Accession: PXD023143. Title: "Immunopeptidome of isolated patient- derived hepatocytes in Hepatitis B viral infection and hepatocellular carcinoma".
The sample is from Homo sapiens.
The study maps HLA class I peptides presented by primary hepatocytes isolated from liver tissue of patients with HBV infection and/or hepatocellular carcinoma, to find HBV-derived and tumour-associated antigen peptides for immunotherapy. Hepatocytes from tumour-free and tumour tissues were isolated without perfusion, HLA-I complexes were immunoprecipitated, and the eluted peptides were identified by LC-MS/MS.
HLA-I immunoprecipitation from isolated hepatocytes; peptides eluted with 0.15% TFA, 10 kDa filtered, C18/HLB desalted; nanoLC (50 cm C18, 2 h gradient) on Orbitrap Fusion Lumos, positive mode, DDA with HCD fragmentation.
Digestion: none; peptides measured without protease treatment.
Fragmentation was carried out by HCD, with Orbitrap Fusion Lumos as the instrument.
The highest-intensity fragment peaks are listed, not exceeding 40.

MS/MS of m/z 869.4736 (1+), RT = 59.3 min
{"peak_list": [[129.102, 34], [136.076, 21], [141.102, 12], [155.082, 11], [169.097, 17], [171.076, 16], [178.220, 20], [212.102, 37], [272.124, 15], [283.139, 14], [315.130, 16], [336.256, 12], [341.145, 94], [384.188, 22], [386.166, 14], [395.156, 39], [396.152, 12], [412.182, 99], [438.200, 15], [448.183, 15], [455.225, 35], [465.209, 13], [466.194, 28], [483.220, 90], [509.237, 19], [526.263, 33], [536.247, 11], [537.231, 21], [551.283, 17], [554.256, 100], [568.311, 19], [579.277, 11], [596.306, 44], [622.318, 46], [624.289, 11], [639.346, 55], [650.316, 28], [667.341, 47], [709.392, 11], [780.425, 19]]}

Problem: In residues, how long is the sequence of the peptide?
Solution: Residues: 9.

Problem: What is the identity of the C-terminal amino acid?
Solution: A (alanine).

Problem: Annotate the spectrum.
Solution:
- 169.10: b2+ +AP
- 283.14: b3+ +N
- 412.18: b4+ +E
- 483.22: b5+ +A
- 554.26: b6+ +A
- 667.34: b7+ +L
- 780.43: b8+ +L
- 395.16: b4-NH3+
- 465.21: b5-H2O+
- 466.19: b5-NH3+
- 536.25: b6-H2O+
- 537.23: b6-NH3+
- 650.32: b7-NH3+
- 141.10: a2+
- 384.19: a4+
- 455.23: a5+
- 526.26: a6+
- 639.35: a7+
- 212.10: internal PN
- 272.12: internal EAA
- 315.13: internal NEA
- 341.15: internal PNE
- 386.17: internal NEAA
- 596.31: internal PNEAAL

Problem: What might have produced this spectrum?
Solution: APNEAALLA
Estimated probability: 99%

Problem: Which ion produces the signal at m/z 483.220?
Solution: The signal at m/z 483.220 is annotated b5+: the first 5 residues (APNEA), charge 1+.